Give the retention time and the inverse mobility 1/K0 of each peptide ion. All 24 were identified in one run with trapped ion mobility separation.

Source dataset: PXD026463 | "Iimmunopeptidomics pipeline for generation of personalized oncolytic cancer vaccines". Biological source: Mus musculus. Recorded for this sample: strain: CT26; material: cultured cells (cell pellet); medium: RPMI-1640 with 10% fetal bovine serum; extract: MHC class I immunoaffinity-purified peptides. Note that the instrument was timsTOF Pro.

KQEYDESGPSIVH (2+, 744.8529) RT 12.2 min; 1/K0 = 1.025
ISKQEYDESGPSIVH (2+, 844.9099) RT 13.2 min; 1/K0 = 1.101
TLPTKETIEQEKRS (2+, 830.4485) RT 9.9 min; 1/K0 = 1.117
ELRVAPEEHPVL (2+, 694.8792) RT 17.2 min; 1/K0 = 1.005
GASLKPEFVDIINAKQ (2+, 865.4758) RT 21.4 min; 1/K0 = 1.125
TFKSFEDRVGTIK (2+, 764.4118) RT 14.5 min; 1/K0 = 1.086
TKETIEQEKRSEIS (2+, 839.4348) RT 9.1 min; 1/K0 = 1.101
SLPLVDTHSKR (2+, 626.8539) RT 10.8 min; 1/K0 = 1.008
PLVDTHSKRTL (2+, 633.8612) RT 14.2 min; 1/K0 = 0.980
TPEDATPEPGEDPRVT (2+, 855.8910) RT 14.4 min; 1/K0 = 1.075
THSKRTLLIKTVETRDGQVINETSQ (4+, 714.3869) RT 16.5 min; 1/K0 = 0.857
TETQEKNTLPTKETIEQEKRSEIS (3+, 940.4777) RT 12.5 min; 1/K0 = 1.045
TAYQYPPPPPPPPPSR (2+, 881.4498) RT 15.9 min; 1/K0 = 1.113
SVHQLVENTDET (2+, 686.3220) RT 12.8 min; 1/K0 = 0.992
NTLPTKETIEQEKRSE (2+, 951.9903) RT 9.9 min; 1/K0 = 1.178
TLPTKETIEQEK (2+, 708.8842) RT 11.5 min; 1/K0 = 1.050
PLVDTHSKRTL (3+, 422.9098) RT 14.2 min; 1/K0 = 0.801
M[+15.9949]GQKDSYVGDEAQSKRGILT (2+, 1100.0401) RT 12.7 min; 1/K0 = 1.266
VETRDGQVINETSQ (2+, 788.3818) RT 11.8 min; 1/K0 = 1.054
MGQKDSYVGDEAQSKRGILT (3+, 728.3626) RT 13.4 min; 1/K0 = 0.953
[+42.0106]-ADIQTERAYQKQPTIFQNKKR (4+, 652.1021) RT 13.8 min; 1/K0 = 0.934
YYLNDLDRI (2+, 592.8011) RT 22.2 min; 1/K0 = 0.944
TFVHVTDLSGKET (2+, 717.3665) RT 15.6 min; 1/K0 = 1.048
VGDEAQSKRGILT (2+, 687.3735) RT 12.7 min; 1/K0 = 1.009